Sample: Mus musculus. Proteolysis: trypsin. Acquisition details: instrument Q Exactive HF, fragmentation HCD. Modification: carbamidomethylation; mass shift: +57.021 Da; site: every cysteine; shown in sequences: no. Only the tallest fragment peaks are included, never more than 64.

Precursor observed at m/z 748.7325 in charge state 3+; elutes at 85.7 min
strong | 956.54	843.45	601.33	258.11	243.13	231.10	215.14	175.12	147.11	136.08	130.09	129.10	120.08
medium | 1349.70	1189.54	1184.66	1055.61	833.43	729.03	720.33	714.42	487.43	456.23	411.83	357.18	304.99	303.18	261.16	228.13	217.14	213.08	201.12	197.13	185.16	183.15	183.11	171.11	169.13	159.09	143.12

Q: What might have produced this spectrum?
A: IMQEAFLVQEVIELPVTER
Estimated confidence: very high, 99%

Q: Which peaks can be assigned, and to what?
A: 120.08 (immonium F); 169.13 (internal-PV-28); 175.12 (y1); 183.11 (internal-VT-18); 197.13 (internal-PV); 201.12 (internal-VT); 213.08 (internal-TE-18); 215.14 (internal-IE-28); 217.14 (a2); 228.13 (internal-VQ); 231.10 (internal-TE); 243.13 (internal-IE); 258.11 (internal-QE); 261.16 (internal-FL); 357.18 (internal-VQE); 601.33 (y5); 714.42 (y6); 720.33 (b6); 833.43 (b7); 843.45 (y7); 956.54 (y8); 1055.61 (y9); 1184.66 (y10)

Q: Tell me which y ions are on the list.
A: y1, y5, y6, y7, y8, y9 and y10.

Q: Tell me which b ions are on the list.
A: b6 and b7.

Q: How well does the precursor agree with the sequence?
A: The computed m/z is 748.7363; the error is therefore -5.1 ppm.